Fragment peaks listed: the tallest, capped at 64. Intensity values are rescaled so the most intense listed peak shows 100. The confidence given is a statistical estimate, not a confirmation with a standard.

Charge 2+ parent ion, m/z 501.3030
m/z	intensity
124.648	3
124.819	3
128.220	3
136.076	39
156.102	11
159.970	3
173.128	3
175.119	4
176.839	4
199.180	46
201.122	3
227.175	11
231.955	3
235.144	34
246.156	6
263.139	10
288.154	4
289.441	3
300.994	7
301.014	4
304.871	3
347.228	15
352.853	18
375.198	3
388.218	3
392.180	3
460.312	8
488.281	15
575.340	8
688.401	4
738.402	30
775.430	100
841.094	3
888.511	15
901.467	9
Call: IISK[Lactyl]LEAR
Probability correct: 0.75
Other possibilities: anything else [0.25]
Precursor neutral mass: 1000.591 Da
Ions assigned:
173.128: internal IS-CO
175.119: y1
199.180: a2
201.122: internal IS
227.175: b2
246.156: y2
288.154: internal SK[Lactyl]
375.198: y3
388.218: y6(2+)
488.281: y4
688.401: y5
775.430: y6
888.511: y7

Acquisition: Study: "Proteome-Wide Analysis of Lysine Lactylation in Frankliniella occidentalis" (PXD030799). The sample under study is from Frankliniella sp. BIOUG14947-G11. Experimental condition: material: whole insect; extract: anti-lactyllysine immunoaffinity enrichment. The digestion used trypsin. Acquisition details: instrument Q Exactive HF, fragmentation HCD.